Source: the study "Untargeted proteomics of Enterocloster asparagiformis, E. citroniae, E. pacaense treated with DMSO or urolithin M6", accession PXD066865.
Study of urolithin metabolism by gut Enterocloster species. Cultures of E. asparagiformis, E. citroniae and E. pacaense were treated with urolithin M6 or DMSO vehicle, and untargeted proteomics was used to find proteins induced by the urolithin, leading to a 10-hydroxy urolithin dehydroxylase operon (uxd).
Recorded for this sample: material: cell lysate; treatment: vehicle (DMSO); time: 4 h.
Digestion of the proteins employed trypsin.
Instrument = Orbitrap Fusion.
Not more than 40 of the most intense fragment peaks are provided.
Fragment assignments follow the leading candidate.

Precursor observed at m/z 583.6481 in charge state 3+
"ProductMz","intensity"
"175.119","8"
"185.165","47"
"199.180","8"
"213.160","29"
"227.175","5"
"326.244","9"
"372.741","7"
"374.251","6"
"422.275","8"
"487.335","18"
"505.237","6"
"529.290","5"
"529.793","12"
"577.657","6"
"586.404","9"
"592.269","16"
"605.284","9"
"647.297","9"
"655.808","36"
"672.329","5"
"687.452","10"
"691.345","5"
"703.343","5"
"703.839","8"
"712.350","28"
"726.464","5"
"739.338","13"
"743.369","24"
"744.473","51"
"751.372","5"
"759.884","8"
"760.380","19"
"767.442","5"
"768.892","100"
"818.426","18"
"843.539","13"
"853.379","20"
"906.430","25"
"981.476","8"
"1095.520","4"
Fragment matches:
175.119	y1+ +R
505.237	y4+ +SNE
592.269	y5+ +S
712.350	y12++
768.892	y13++ +L
818.426	y14++ +V
213.160	b2+ +IV
326.244	b3+ +L
703.343	y12-H2O++
703.839	y12-NH3++
759.884	y13-H2O++
760.380	y13-NH3++
185.165	a2+
Peptide candidates:
1) IVLFTNNKNLSSNER [0.90]
Molecular formula: C75H125N23O25; Calculated mass: 1747.9217 Da; Bond coverage: 6 of 14; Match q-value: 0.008; Source protein: Choline-binding protein (WMQ36_29250, A0ABV1DFB5); Taxon: Enterocloster hominis; Precursor neutral mass: 1747.922 Da
Further peaks fit a co-eluting peptide: TNDKAAAAYVGTVIAKR (3+), giving y3+ 374.251, y4+ 487.335, y5+ 586.404, b7+ 672.329, y6+ 687.452, b8+ 743.369, y7+ 744.473, y8+ 843.539, b9+ 906.430